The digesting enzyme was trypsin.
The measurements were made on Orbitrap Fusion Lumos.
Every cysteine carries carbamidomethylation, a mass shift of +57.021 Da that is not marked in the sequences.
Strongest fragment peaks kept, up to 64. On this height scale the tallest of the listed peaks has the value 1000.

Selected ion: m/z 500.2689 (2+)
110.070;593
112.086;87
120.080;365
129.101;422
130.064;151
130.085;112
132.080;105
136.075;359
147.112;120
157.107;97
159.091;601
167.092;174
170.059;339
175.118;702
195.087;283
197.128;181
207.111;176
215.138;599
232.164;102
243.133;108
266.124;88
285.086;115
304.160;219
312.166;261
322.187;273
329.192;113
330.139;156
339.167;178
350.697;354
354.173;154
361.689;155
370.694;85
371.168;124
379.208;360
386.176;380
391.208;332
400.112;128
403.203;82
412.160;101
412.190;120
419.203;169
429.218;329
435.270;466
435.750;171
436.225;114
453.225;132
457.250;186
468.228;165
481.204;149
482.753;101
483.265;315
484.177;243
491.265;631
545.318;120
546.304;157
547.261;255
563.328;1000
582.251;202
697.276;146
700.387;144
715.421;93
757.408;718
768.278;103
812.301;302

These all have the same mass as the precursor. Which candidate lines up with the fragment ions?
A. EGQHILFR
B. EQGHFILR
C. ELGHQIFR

C; ELGHQIFR. A count of matched b and y ions gives 4 for A, 2 for B and 10 for C.

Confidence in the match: 99%
What each peak is: 563.328 [y4], 757.408 [y6], 175.118 [y1], 491.265 [precursor-H2O++], 215.138 [a2], 110.070 [immonium H], 435.270 [y3], 120.080 [immonium F], 379.208 [y6++], 350.697 [y5++], 195.087 [int(GH)], 322.187 [y2], 547.261 [b5-H2O], 167.092 [int(GH-CO)], 435.750 [y7++], 419.203 [b4-H2O], 546.304 [y4-NH3], 700.387 [y5], 545.318 [y4-H2O], 436.225 [int(LGHQ)], 243.133 [b2], 157.107 [y1-H2O], 266.124 [int(HQ)], 112.086 [immonium R-NH3], 370.694 [y6-NH3++]